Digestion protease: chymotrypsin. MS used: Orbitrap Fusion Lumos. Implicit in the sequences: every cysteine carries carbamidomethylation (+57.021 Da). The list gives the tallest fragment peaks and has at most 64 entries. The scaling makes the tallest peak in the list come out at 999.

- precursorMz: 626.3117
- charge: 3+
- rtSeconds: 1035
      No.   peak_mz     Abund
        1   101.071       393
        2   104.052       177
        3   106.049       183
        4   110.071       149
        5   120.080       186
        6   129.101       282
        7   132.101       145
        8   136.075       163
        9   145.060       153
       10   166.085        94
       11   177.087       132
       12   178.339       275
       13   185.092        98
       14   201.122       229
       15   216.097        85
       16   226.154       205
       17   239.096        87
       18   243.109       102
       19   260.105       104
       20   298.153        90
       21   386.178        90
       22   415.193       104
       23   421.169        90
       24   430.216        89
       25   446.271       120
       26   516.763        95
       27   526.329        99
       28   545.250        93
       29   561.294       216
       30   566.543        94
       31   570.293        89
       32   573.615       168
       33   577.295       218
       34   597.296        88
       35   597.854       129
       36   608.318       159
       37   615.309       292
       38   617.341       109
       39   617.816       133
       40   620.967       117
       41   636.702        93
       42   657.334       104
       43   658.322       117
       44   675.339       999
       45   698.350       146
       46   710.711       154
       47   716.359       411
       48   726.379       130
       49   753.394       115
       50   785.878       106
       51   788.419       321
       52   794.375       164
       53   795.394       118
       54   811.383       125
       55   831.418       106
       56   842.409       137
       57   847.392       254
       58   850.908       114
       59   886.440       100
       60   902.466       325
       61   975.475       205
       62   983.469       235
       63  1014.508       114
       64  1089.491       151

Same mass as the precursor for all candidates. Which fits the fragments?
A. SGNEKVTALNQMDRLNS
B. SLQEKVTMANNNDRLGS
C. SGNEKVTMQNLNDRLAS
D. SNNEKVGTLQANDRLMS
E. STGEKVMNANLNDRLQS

C; SGNEKVTMQNLNDRLAS. The counts of b and y ions that match are 6 for A, 3 for B, 16 for C, 2 for D and 3 for E.

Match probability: 99%
Labelled peaks:
y1: 106.05
y2: 177.09
y4: 446.27
y5: 561.29
y6: 675.34
y7: 788.42
y8: 902.47
b2: 145.06
b6: 615.31
b7: 716.36
b8: 847.39
b10: 1089.49
b10^2: 545.25
b14^2: 794.38
b15^2: 850.91
b16^2: 886.44
y6-H2O: 657.33
y6-NH3: 658.32
b6-H2O: 597.30
b7-H2O: 698.35
b8-H2O^2: 415.19
b14-NH3^2: 785.88
b15-NH3^2: 842.41
internal VT: 201.12
internal QN: 243.11
internal MQ: 260.11
internal NDR: 386.18
imm(Q): 101.07
imm(M): 104.05